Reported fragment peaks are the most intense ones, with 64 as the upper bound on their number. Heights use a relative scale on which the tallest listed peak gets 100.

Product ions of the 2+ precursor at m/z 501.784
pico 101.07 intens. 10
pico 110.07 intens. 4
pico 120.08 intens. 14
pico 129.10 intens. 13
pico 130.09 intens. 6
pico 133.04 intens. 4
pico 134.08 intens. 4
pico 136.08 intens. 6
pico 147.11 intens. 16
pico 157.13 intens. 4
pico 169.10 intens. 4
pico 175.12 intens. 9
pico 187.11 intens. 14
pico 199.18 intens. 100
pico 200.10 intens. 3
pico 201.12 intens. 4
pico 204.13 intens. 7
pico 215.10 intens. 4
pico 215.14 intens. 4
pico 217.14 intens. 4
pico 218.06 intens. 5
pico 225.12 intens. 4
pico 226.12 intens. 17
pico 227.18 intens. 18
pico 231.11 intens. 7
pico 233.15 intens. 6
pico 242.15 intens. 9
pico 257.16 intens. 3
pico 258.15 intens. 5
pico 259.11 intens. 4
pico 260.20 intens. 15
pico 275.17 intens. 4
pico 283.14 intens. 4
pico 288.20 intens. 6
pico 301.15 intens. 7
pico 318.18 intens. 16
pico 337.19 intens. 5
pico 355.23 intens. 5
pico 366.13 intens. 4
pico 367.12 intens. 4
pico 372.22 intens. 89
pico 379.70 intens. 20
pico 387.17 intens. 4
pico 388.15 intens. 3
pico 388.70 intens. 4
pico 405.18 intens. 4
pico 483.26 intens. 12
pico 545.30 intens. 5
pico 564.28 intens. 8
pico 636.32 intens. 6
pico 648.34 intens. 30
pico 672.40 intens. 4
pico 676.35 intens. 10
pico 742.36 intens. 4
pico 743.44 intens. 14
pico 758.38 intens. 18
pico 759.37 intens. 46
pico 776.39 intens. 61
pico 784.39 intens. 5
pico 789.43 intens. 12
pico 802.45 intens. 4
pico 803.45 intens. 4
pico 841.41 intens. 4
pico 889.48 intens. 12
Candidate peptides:
#1 LIQFEPQK (99%)
Formula: C47H75N11O13; Monoisotopic mass: 1001.5546 Da; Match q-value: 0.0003; Species: Homo sapiens; Residues the ladder does not order: F4-E5
What each peak is:
pico 101.07 intens. 10 [Q immonium]
pico 110.07 intens. 4 [none]
pico 120.08 intens. 14 [F immonium]
pico 129.10 intens. 13 [y1-H2O]
pico 130.09 intens. 6 [y1-NH3]
pico 133.04 intens. 4 [none]
pico 134.08 intens. 4 [none]
pico 136.08 intens. 6 [none]
pico 147.11 intens. 16 [y1]
pico 157.13 intens. 4 [none]
pico 169.10 intens. 4 [none]
pico 175.12 intens. 9 [none]
pico 187.11 intens. 14 [none]
pico 199.18 intens. 100 [a2]
pico 200.10 intens. 3 [none]
pico 201.12 intens. 4 [none]
pico 204.13 intens. 7 [none]
pico 215.10 intens. 4 [none]
pico 215.14 intens. 4 [none]
pico 217.14 intens. 4 [none]
pico 218.06 intens. 5 [none]
pico 225.12 intens. 4 [none]
pico 226.12 intens. 17 [int(PQ)]
pico 227.18 intens. 18 [b2]
pico 231.11 intens. 7 [none]
pico 233.15 intens. 6 [none]
pico 242.15 intens. 9 [int(IQ)]
pico 257.16 intens. 3 [y2-H2O]
pico 258.15 intens. 5 [y2-NH3]
pico 259.11 intens. 4 [none]
pico 260.20 intens. 15 [none]
pico 275.17 intens. 4 [y2]
pico 283.14 intens. 4 [none]
pico 288.20 intens. 6 [none]
pico 301.15 intens. 7 [none]
pico 318.18 intens. 16 [none]
pico 337.19 intens. 5 [none]
pico 355.23 intens. 5 [b3]
pico 366.13 intens. 4 [none]
pico 367.12 intens. 4 [none]
pico 372.22 intens. 89 [y3]
pico 379.70 intens. 20 [y6-H2O++]
pico 387.17 intens. 4 [int(QFE-H2O)]
pico 388.15 intens. 3 [none]
pico 388.70 intens. 4 [y6++]
pico 405.18 intens. 4 [int(QFE)]
pico 483.26 intens. 12 [y4-H2O]
pico 545.30 intens. 5 [none]
pico 564.28 intens. 8 [none]
pico 636.32 intens. 6 [none]
pico 648.34 intens. 30 [y5]
pico 672.40 intens. 4 [none]
pico 676.35 intens. 10 [none]
pico 742.36 intens. 4 [none]
pico 743.44 intens. 14 [none]
pico 758.38 intens. 18 [y6-H2O]
pico 759.37 intens. 46 [y6-NH3]
pico 776.39 intens. 61 [y6]
pico 784.39 intens. 5 [none]
pico 789.43 intens. 12 [none]
pico 802.45 intens. 4 [none]
pico 803.45 intens. 4 [none]
pico 841.41 intens. 4 [none]
pico 889.48 intens. 12 [y7]

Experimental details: Organism: Homo sapiens. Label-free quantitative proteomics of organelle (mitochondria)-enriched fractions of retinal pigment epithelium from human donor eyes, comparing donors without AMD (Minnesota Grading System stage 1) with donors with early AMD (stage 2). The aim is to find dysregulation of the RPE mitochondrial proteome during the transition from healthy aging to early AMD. The sample: material: retinal pigment epithelium, organelle-enriched fraction; clinical group: early AMD (Minnesota Grading System stage 2). Digestion was done with trypsin. The experiment used Orbitrap Fusion Lumos as its mass spectrometer.